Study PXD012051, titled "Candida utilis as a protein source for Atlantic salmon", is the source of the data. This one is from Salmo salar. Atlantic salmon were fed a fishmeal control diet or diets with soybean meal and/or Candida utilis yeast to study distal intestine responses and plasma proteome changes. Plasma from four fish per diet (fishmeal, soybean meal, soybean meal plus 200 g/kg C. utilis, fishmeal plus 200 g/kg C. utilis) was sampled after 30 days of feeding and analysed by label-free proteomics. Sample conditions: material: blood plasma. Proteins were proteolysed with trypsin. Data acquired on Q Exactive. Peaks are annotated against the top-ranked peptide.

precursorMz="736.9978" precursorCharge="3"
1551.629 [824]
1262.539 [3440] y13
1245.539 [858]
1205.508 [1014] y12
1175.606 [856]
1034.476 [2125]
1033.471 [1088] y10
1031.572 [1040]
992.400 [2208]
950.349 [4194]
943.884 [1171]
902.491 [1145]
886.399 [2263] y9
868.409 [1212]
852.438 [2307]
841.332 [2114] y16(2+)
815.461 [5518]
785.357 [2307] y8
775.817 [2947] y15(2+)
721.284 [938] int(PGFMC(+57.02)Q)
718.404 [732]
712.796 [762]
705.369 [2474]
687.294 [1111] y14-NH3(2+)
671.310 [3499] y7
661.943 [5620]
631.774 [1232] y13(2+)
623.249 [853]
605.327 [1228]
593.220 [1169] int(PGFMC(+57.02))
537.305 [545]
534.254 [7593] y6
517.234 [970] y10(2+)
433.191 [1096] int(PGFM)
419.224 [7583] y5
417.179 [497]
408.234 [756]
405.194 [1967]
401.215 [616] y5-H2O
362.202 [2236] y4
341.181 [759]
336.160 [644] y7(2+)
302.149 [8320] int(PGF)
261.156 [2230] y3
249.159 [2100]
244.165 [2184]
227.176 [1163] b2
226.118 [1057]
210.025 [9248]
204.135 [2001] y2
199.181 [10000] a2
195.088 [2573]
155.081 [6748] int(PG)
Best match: IIPGFMC(+57.02)QGGDFTNHN(+0.98)GTGGK
How sure: 0.99
Other contenders: none found
Mods: carbamidomethylation on C7 and deamidation on N16; Error: -0.6 ppm; Explained intensity: 57%; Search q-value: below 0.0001